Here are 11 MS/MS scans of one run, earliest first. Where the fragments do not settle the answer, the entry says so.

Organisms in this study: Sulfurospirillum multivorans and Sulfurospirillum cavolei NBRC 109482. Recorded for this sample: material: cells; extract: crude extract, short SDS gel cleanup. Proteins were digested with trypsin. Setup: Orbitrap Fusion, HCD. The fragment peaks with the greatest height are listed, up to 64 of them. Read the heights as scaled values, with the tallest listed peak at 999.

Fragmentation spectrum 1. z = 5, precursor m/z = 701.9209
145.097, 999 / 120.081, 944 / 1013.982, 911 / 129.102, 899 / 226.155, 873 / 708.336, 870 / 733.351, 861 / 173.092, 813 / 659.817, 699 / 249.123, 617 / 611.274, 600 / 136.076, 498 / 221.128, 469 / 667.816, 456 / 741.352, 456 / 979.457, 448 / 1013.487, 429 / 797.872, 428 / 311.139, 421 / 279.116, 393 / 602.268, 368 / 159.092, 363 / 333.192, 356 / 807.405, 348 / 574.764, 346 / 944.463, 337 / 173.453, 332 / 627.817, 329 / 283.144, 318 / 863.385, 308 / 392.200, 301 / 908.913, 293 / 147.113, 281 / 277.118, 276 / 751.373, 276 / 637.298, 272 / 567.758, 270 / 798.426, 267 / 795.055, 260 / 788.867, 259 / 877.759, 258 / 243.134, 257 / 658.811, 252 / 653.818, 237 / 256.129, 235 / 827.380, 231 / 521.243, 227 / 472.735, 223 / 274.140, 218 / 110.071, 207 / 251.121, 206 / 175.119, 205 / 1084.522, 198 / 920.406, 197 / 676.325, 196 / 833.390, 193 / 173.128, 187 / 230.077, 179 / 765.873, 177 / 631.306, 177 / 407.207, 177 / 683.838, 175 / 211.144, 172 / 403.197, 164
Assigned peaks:
175.12 y1 +R
407.21 y3 +TM
637.30 y5 +TE
708.34 y6 +A
807.41 y7 +V
944.46 y8 +H
472.74 y8 2+
574.76 y10 2+ +GM(ox)
631.31 y11 2+ +L
659.82 y12 2+ +G
733.35 y13 2+ +F
797.87 y14 2+ +E
833.39 y15 2+ +A
230.08 b2 +ND
567.76 b11 2+
611.27 b12 2+ +S
667.82 b13 2+ +L
741.35 b14 2+ +F
863.39 b16 2+ +ED
920.41 b17 2+ +N
1084.52 y10-CH4SO
627.82 y12-CH4SO 2+
765.87 y14-CH4SO 2+
788.87 y14-H2O 2+
602.27 b12-H2O 2+
658.81 b13-H2O 2+
145.10 internal-AT-CO
173.09 internal-AT
249.12 internal-FE-CO
277.12 internal-FE
110.07 Imm-H
120.08 Imm-F
159.09 Imm-W
Sequence: NDKGHGPAWGNSLFEDNAEFGLGM(ox)HVATETMR with an M+1 precursor
Confidence: 98%
Intensity explained: 55% | Bonds covered: 18 of 31 | Protein match: Pyruvate-ferredoxin/flavodoxin oxidoreductase (por, A0AA86AQI5) | Organism: Sulfurospirillum multivorans

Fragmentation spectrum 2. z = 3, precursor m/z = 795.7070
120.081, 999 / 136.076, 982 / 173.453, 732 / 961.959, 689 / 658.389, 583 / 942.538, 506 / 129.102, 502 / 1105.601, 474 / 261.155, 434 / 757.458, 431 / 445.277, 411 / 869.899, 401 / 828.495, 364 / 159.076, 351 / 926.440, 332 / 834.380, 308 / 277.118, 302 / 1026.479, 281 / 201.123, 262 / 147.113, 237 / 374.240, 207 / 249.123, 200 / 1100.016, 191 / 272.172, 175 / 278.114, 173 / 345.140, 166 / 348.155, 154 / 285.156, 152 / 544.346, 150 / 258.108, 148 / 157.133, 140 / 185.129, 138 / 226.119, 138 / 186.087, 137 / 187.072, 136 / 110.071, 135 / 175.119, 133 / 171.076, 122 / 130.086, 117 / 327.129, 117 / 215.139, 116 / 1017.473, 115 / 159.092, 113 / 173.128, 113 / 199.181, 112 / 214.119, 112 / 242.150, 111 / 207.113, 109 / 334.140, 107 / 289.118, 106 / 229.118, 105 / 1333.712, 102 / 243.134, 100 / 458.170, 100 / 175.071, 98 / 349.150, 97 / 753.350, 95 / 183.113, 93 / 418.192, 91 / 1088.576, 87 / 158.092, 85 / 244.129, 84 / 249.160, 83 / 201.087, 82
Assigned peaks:
147.11 y1 +K
261.16 y2 +N
374.24 y3 +I
445.28 y4 +A
544.35 y5 +V
658.39 y6 +N
757.46 y7 +V
828.50 y8 +A
942.54 y9 +N
1105.60 y10 +Y
1333.71 y12 +N(deam)L
175.07 b2 +SS
129.10 y1-H2O
130.09 y1-NH3
244.13 y2-NH3
1088.58 y10-NH3
258.11 b3-H2O
345.14 b4-H2O
285.16 internal-NAV
349.15 internal-YNA
136.08 Imm-Y
Sequence: SSTSMSADGPMN(deam)LYNAVNVAINK
Confidence: 95%
Intensity explained: 42% | Bonds covered: 12 of 22 | Protein match: L-asparagine amidohydrolase (ansA, A0AA86AQI4) | Organism: Sulfurospirillum multivorans

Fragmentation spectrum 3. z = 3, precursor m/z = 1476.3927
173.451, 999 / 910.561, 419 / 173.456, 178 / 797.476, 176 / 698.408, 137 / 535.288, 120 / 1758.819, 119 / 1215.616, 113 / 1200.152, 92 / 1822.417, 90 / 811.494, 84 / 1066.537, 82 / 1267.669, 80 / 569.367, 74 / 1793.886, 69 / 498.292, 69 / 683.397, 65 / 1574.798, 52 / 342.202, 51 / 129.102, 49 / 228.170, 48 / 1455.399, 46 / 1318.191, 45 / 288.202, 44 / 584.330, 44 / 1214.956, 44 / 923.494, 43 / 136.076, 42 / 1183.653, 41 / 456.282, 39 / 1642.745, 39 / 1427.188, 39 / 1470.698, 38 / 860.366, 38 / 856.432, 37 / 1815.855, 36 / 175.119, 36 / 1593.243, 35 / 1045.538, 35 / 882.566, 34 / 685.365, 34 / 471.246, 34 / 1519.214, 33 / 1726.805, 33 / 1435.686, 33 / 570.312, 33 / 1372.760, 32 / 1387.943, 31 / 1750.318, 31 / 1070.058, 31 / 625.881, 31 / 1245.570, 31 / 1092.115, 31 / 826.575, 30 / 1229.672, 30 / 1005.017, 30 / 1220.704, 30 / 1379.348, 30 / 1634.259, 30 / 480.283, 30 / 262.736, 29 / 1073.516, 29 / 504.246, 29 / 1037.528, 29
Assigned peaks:
1574.80 y14
856.43 y15 2+ +H
1470.70 y27 2+
1815.86 y33 2+
228.17 b2 +VK
456.28 b4 +VE
569.37 b5 +L
698.41 b6 +E
797.48 b7 +V
910.56 b8 +L
1372.76 b12
1427.19 b26 2+
129.10 y1-H2O
1519.21 y28-H2O 2+
882.57 a8
342.20 internal-VEL
471.25 internal-VELE
136.08 Imm-Y
Sequence: VKVELEVLPAYMN(deam)APDAM(ox)ADDAIEIHPGTPNVYFTNHISK
Confidence: 70%
Not ruled out: VKVELEVLPAYM(ox)NAPDAMADDAIEIHPGTPNVYFTNHISK with an M+1 precursor (10%)

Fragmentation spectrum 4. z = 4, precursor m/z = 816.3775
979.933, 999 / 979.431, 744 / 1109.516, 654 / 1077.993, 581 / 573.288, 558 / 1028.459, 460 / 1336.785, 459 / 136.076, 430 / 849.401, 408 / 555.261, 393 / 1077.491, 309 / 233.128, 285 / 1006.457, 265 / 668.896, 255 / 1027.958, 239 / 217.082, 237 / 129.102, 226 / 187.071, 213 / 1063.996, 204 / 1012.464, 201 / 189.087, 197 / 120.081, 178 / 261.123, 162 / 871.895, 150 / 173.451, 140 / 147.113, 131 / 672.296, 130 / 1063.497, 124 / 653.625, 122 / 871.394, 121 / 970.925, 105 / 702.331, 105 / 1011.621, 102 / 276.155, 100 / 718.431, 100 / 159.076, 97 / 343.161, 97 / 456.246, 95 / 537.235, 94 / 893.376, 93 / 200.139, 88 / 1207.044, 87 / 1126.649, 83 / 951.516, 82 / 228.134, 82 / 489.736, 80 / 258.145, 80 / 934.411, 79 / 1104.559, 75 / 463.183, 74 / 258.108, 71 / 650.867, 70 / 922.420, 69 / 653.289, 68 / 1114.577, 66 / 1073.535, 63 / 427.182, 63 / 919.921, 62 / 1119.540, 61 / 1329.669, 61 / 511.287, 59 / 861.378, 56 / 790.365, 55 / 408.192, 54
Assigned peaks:
147.11 y1 +K
276.16 y2 +E
573.29 y5 +PAE
702.33 y6 +E
849.40 y7 +F
1012.46 y8 +Y
1109.52 y9 +P
555.26 y9 2+
934.41 y15 2+
217.08 b2 +SE
1104.56 b10
979.43 b16 2+
1027.96 b17 2+ +P
1077.49 b18 2+ +V
129.10 y1-H2O
258.15 y2-H2O
463.18 b4-H2O
970.93 b16-NH3 2+
189.09 a2
233.13 internal-PY-CO
261.12 internal-PY
408.19 internal-PYF
427.18 internal-EPAE
537.24 internal-PYFE
120.08 Imm-F
136.08 Imm-Y
979.93 b16 2+ M+1
1028.46 b17 2+ M+1
1077.99 b18 2+ M+1
Sequence: SEYTIKEPGVYQFYVDPVPYFEPAEEK, carrying a calcium ion in place of two protons (+37.947 Da) at an undetermined site
Confidence: 40%

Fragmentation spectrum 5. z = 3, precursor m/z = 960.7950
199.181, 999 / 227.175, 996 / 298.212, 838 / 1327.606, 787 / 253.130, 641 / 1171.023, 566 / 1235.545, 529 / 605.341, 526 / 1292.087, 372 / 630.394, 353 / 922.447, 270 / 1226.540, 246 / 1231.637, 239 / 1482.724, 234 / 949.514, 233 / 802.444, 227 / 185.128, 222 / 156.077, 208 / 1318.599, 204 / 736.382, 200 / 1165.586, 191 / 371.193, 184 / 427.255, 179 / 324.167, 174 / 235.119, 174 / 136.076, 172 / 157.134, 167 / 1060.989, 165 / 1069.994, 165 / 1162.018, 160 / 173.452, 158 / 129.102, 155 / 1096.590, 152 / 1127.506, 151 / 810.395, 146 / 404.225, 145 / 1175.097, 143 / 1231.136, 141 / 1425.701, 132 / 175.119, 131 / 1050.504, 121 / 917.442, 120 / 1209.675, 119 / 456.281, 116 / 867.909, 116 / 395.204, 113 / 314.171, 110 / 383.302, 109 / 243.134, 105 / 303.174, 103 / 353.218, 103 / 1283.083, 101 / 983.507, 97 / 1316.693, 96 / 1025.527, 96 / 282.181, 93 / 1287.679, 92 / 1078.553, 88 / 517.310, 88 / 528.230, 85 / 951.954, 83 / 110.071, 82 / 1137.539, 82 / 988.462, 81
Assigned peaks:
175.12 y1 +R
303.17 y2 +Q
404.23 y3 +T
517.31 y4 +L
630.39 y5 +L
802.44 y7 +GD
949.51 y8 +F
1078.55 y9 +E
1165.59 y10 +S
1425.70 y12 +PY
1482.72 y13 +G
810.40 y14 2+ +H
867.91 y15 2+ +D
917.44 y16 2+ +V
1069.99 y18 2+ +W(diox)S
1127.51 y19 2+ +D
1171.02 y20 2+ +S
1235.55 y21 2+ +E
1292.09 y22 2+ +L
1327.61 y23 2+ +A
227.18 b2 +IL
298.21 b3 +A
951.95 y17-H2O 2+
1060.99 y18-H2O 2+
1162.02 y20-H2O 2+
1226.54 y21-H2O 2+
1283.08 y22-H2O 2+
1318.60 y23-H2O 2+
199.18 a2
157.13 internal-LA-CO
185.13 internal-LA
243.13 internal-LE
314.17 internal-ALE
427.26 internal-LALE
456.28 internal-LLTQ
110.07 Imm-H
136.08 Imm-Y
Sequence: ILALESDW(diox)SVDHGPYSEFGDLLTQR
Confidence: 85%
Intensity explained: 68% | Bonds covered: 20 of 24 | Protein match: Aldehyde oxidoreductase (SMUL_2101, A0AA86AMD8) | Organism: Sulfurospirillum multivorans

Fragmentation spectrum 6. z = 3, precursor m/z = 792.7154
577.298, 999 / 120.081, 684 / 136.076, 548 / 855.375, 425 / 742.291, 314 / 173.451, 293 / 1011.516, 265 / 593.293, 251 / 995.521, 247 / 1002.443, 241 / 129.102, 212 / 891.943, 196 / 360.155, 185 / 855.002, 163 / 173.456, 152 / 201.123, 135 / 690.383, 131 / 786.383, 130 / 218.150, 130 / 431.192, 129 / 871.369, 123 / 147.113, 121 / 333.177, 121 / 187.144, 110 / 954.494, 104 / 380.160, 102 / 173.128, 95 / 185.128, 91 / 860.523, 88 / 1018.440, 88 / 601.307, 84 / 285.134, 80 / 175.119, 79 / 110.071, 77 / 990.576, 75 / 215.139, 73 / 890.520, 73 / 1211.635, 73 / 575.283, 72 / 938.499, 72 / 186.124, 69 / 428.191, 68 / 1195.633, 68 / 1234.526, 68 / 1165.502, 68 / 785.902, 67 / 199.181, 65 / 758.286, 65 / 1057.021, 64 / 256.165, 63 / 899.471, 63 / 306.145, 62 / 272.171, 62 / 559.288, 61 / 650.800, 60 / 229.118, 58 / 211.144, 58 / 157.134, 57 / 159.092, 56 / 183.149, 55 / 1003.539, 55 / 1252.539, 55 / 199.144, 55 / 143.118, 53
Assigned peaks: -
Sequence: not identified

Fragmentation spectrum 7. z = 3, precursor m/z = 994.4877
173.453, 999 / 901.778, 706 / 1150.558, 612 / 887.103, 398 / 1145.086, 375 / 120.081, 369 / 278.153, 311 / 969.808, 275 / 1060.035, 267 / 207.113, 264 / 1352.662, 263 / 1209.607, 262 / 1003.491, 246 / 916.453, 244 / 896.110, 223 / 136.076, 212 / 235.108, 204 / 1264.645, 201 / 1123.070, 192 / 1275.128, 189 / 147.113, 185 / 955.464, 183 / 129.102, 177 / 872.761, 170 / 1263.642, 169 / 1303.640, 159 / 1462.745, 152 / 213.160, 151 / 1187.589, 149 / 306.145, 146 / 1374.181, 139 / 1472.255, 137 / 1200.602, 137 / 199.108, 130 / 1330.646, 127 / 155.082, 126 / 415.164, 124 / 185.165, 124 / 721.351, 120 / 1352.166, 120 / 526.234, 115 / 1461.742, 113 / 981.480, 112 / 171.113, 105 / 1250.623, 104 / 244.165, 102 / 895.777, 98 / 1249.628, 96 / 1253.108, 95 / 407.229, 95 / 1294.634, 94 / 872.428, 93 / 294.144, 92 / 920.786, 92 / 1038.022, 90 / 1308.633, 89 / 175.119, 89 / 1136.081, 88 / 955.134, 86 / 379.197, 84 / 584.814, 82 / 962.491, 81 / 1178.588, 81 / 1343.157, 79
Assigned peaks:
147.11 y1 +K
278.15 y2 +M
1003.49 y18 2+
1060.04 y19 2+ +L
1145.09 y21 2+ +GL
1209.61 y22 2+ +E
1275.13 y23 2+ +M
1374.18 y25 2+ +PT
916.45 y25 3+
235.11 b2 +FS
1352.66 b25 2+
129.10 y1-H2O
1136.08 y21-H2O 2+
1200.60 y22-H2O 2+
207.11 a2
120.08 Imm-F
136.08 Imm-Y
Sequence: FSPTMEGLLGVATLATGRPVYLEFDMK with a calcium ion in place of two protons (+37.947 Da); the site is not settled
Confidence: 40%

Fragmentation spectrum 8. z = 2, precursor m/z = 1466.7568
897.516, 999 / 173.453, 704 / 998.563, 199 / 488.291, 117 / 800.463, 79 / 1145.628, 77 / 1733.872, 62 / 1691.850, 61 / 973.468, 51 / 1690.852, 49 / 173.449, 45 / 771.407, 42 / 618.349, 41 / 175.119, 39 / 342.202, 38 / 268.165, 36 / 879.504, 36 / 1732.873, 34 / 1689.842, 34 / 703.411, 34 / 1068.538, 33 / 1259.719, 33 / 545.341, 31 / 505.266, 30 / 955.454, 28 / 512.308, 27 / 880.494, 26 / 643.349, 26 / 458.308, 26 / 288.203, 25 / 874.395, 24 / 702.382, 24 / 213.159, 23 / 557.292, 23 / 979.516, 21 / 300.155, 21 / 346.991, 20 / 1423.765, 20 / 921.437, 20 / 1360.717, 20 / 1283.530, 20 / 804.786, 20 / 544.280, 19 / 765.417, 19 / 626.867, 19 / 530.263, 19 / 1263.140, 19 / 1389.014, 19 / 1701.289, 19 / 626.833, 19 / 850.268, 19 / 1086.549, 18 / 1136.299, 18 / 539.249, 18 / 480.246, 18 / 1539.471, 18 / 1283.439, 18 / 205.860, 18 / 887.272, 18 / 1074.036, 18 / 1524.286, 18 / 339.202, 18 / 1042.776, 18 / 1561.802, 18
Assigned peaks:
175.12 y1 +R
288.20 y2 +I
458.31 y4 +GL
545.34 y5 +S
703.41 y7 +GT
800.46 y8 +P
897.52 y9 +P
998.56 y10 +T
1145.63 y11 +F
1561.80 y15
1732.87 y17 +GN
213.16 b2 +VI
512.31 b5 +LDA
643.35 b6 +M
771.41 b8 +GA
973.47 b10 +DS
1086.55 b11 +L
879.50 y9-H2O
880.49 y9-NH3
955.45 b10-H2O
1068.54 b11-H2O
300.16 internal-LDA
342.20 internal-ILD
1733.87 y17 M+1
Sequence: VILDAMGADSLLGNGDMLFTPPGTSGLIR with an M+1 precursor
Confidence: 95%
Intensity explained: 54% | Bonds covered: 17 of 28

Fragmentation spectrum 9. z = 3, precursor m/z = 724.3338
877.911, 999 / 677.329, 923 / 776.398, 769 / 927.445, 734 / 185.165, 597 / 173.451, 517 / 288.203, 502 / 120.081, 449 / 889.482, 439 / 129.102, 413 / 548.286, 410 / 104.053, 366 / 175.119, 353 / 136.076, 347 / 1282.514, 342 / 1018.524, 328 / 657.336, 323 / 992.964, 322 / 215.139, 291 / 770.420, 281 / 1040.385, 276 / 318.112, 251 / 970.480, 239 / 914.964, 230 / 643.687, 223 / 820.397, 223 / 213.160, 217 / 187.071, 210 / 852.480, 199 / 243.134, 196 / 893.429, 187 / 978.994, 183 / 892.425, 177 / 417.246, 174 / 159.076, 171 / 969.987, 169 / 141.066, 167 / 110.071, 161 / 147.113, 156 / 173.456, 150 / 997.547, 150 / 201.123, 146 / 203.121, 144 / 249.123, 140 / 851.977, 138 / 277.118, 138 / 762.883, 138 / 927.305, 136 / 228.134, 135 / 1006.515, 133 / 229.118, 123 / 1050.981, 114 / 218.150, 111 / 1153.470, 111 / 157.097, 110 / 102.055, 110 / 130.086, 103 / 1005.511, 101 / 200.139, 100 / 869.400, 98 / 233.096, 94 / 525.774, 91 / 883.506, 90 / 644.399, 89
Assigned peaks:
175.12 y1 +R
288.20 y2 +I
417.25 y3 +E
548.29 y4 +M
677.33 y5 +E
776.40 y6 +V
889.48 y7 +L
1018.52 y8 +E
762.88 y12 2+
820.40 y13 2+ +D
877.91 y14 2+ +D
927.45 y15 2+ +V
992.96 y16 2+ +M
187.07 b2 +AD
318.11 b3 +M
927.31 b8
1040.39 b9 +L
1153.47 b10 +L
1282.51 b11 +E
869.40 y14-NH3 2+
159.08 a2
185.17 internal-LV-CO
201.12 internal-VE-CO
213.16 internal-LV
215.14 internal-EL-CO
229.12 internal-VE
243.13 internal-EL
102.06 Imm-E
104.05 Imm-M
Sequence: ADMVDDEELLELVEMEIR + a sodium ion in place of a proton (+21.982 Da) (site open)
Confidence: 90%
Protein match: Elongation factor Tu (tuf, A0AA86DX87) | Organism: Sulfurospirillum multivorans

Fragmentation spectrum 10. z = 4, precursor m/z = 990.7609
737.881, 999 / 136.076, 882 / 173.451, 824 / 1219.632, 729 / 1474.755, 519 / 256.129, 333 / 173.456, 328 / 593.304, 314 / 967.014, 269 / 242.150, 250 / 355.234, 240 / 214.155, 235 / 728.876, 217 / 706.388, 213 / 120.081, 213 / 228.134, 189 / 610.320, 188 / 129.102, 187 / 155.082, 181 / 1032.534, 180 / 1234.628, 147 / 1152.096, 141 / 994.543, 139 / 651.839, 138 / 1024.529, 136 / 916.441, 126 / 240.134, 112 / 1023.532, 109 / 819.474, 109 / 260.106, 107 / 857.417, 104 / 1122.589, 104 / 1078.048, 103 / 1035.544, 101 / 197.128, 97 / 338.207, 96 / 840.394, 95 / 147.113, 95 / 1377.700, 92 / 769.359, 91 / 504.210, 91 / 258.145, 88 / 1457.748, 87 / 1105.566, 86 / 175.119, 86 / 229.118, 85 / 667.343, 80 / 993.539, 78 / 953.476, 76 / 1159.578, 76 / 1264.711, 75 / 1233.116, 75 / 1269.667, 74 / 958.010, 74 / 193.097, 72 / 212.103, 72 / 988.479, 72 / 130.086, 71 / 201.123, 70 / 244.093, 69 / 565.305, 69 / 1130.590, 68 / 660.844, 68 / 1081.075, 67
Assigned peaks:
147.11 y1 +K
593.30 y5
706.39 y6 +L
819.47 y7 +I
1035.54 y9 +SE
1219.63 y11 +PS
610.32 y11 2+
660.84 y12 2+ +T
1377.70 y13 +G
1474.76 y14 +P
737.88 y14 2+
242.15 b2 +QI
355.23 b3 +L
857.42 b8
967.01 b19 2+
1032.53 b20 2+ +M
129.10 y1-H2O
130.09 y1-NH3
258.15 y2-NH3
651.84 y12-H2O 2+
728.88 y14-H2O 2+
338.21 b3-NH3
769.36 b7-NH3
840.39 b8-NH3
953.48 b9-NH3
1023.53 b10-H2O
958.01 b19-H2O 2+
1152.10 b23-H2O 2+
214.16 a2
155.08 internal-PG
201.12 internal-LS
244.09 internal-NE
256.13 internal-PGT
120.08 Imm-F
136.08 Imm-Y
1024.53 b10-H2O M+1
Sequence: QILMGNEAIALGLIHSGVDMLSGYPGTPSSEILGNFQK with an M+2 precursor
Confidence: 90%
Intensity explained: 69% | Bonds covered: 14 of 37 | Protein match: Indolepyruvate oxidoreductase subunit IorA (iorA, A0AA86DXY5) | Organism: Sulfurospirillum multivorans

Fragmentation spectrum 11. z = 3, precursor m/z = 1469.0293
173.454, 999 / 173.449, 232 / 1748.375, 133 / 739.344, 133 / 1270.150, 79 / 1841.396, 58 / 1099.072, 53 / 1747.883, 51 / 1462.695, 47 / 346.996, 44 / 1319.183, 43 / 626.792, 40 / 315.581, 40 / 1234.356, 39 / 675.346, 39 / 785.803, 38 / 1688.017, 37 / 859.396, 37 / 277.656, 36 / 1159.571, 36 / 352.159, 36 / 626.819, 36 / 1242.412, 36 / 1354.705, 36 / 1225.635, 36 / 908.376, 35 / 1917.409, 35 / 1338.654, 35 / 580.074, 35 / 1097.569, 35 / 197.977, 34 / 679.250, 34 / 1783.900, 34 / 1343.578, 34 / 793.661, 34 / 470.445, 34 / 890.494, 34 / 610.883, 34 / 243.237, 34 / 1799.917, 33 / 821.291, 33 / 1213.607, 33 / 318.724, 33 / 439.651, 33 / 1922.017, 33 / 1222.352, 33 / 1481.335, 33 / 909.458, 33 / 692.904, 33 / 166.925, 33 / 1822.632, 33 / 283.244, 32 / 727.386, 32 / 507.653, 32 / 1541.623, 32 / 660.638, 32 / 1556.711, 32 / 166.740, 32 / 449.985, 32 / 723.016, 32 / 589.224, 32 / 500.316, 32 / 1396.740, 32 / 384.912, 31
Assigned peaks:
890.49 y8
1225.64 y11 +ATY
1099.07 y20 2+
1213.61 y22 2+ +ND
1270.15 y23 2+ +L
1748.38 y32 2+
1783.90 y33 2+ +A
1841.40 y34 2+ +D
821.29 b7-H2O
Sequence: QTNC(cam)GYDAPNDFDVVAVLNDAIKGEQ(deam)C(cam)AIATYSSIVDLTR
Confidence: 20%
Not ruled out: QTNC(cam)GYDAPNDFDVVAVLN(deam)DAIKGEQC(cam)AIATYSSIVDLTR (20%); QTNC(cam)GYDAPN(deam)DFDVVAVLNDAIKGEQC(cam)AIATYSSIVDLTR (15%)
The site of the modification is ambiguous.